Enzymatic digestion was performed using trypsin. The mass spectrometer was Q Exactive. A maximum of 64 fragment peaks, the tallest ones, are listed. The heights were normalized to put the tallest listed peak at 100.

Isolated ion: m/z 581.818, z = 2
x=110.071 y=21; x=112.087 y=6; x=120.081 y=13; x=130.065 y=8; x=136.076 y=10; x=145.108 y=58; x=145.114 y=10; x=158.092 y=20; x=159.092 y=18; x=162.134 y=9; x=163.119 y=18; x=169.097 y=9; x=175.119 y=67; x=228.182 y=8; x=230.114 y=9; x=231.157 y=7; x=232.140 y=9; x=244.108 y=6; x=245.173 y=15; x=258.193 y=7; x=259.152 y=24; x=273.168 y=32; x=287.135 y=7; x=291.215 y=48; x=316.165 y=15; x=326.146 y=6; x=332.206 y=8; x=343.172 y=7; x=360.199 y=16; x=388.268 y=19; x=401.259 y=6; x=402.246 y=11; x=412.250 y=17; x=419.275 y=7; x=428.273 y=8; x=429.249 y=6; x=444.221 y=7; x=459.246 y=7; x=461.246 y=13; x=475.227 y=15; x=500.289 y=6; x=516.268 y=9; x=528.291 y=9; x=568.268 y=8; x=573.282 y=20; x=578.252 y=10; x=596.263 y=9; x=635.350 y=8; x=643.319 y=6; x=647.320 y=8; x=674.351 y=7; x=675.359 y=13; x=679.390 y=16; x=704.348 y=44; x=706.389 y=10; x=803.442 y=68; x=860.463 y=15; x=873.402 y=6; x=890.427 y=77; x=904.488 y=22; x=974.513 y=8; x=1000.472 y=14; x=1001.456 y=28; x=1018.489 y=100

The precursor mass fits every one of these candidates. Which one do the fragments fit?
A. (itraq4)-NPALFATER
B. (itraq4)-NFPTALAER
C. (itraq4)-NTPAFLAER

Answer: C

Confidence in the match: almost certain
Identified fragments: 112.087 = imm(R-17), 120.081 = imm(F), 145.108 = whole tag, 158.092 = y1-17, 175.119 = y1, 231.157 = a1, 259.152 = b1, 287.135 = y2-17, 316.165 = PAF internal, 332.206 = a2, 343.172 = b2-17, 360.199 = b2, 429.249 = PAFL internal, 500.289 = PAFLA internal, 528.291 = b4, 635.350 = y5, 675.359 = b5, 706.389 = y6, 803.442 = y7, 904.488 = y8